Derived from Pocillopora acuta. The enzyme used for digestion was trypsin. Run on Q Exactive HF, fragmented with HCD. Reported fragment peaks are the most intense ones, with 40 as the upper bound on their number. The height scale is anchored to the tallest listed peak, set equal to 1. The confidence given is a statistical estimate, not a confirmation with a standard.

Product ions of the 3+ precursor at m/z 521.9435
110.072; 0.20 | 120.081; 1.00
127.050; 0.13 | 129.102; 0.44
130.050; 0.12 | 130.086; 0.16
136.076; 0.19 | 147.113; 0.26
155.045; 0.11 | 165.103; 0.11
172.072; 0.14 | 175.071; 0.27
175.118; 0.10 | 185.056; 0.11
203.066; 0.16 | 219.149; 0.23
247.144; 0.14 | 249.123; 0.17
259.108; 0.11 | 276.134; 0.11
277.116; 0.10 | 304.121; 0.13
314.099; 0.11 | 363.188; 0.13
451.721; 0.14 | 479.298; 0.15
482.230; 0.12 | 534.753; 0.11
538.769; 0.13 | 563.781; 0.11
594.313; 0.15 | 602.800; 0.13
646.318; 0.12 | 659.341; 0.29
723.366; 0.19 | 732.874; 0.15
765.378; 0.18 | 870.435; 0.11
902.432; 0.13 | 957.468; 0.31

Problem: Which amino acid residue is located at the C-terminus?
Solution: It is arginine (R).

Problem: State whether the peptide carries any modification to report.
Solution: No modifications to list.

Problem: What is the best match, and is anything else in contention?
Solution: VFLQLSVDSEDRR
Confidence: secure

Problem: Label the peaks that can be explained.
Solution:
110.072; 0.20 ? | 120.081; 1.00 Imm-F
127.050; 0.13 ? | 129.102; 0.44 ?
130.050; 0.12 ? | 130.086; 0.16 ?
136.076; 0.19 ? | 147.113; 0.26 ?
155.045; 0.11 ? | 165.103; 0.11 ?
172.072; 0.14 ? | 175.071; 0.27 ?
175.118; 0.10 y1 | 185.056; 0.11 ?
203.066; 0.16 ? | 219.149; 0.23 a2
247.144; 0.14 b2 | 249.123; 0.17 ?
259.108; 0.11 ? | 276.134; 0.11 ?
277.116; 0.10 ? | 304.121; 0.13 ?
314.099; 0.11 ? | 363.188; 0.13 ?
451.721; 0.14 ? | 479.298; 0.15 ?
482.230; 0.12 y8²⁺ | 534.753; 0.11 ?
538.769; 0.13 y9²⁺ | 563.781; 0.11 ?
594.313; 0.15 ? | 602.800; 0.13 y10²⁺
646.318; 0.12 ? | 659.341; 0.29 y11²⁺
723.366; 0.19 ? | 732.874; 0.15 y12²⁺
765.378; 0.18 ? | 870.435; 0.11 ?
902.432; 0.13 ? | 957.468; 0.31 ?
Apparently also in the isolation window: DSEFQSFEDFGKK (3+, m/z 521.90): 147.113 y1, 203.066 b2, 479.298 y4, 723.366 y6, 870.435 y7, 957.468 y8